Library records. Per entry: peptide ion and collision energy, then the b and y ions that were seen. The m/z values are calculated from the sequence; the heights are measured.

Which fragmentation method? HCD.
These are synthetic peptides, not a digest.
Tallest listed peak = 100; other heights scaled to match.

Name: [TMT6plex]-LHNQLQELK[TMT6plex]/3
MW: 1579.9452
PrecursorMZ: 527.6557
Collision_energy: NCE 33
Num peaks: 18
240.660 3 b2^2
245.184 2 y2^2
297.682 19 b3^2
343.254 5 b1
361.711 100 b4^2
373.734 1 y4^2
376.276 29 y1
418.253 20 b5^2
480.313 15 b2
482.282 13 b6^2
489.360 28 y2
546.804 8 b7^2
594.356 12 b3
618.402 30 y3
722.415 8 b4
746.461 25 y4
835.499 6 b5
859.545 7 y5

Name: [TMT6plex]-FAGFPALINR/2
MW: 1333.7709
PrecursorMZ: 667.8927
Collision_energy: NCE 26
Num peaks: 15
175.119 64 y1
289.162 8 y2
377.239 79 b1
402.246 6 y3
448.276 49 b2
505.297 22 b3
652.366 92 b4
683.420 69 y6
820.456 41 b6
830.488 14 y7
887.510 59 y8
933.540 61 b7
958.547 100 y9
1046.624 46 b8
1160.667 49 b9

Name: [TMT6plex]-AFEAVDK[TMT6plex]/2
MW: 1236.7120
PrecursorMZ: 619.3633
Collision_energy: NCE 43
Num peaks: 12
301.207 77 b1
376.276 100 y1
448.276 28 b2
491.303 24 y2
577.318 50 b3
590.371 12 y3
648.355 37 b4
661.408 16 y4
747.424 11 b5
790.451 8 y5
862.451 18 b6
937.519 9 y6

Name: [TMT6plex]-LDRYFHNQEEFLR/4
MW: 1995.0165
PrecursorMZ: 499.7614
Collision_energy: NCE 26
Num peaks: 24
175.119 13 y1
218.139 3 y3^2
288.203 10 y2
307.695 3 b3^2
354.529 9 b6^3
392.543 39 b7^3
411.211 4 y6^2
435.230 65 b8^3
458.281 9 b2
462.761 8 b5^2
468.233 12 y7^2
478.244 72 b9^3
513.588 16 y11^3
521.258 36 b10^3
531.290 100 b6^2
536.762 1 y8^2
564.314 54 y4
570.281 3 b11^3
588.312 33 b7^2
652.341 8 b8^2
693.357 40 y5
716.862 5 b9^2
781.383 5 b10^2
821.415 8 y6

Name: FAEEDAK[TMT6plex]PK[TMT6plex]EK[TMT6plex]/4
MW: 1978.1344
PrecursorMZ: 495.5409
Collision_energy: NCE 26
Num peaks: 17
219.113 16 b2
320.548 2 y4^3
348.155 4 b3
376.276 1 y1
431.792 1 y3^2
439.634 5 y5^3
463.313 11 y6^3
477.198 1 b4
480.318 53 y4^2
501.655 14 y7^3
505.318 1 y2
510.764 9 b7^2
544.669 28 y8^3
587.684 100 y9^3
592.225 1 b5
611.363 45 y10^3
802.440 2 b10^2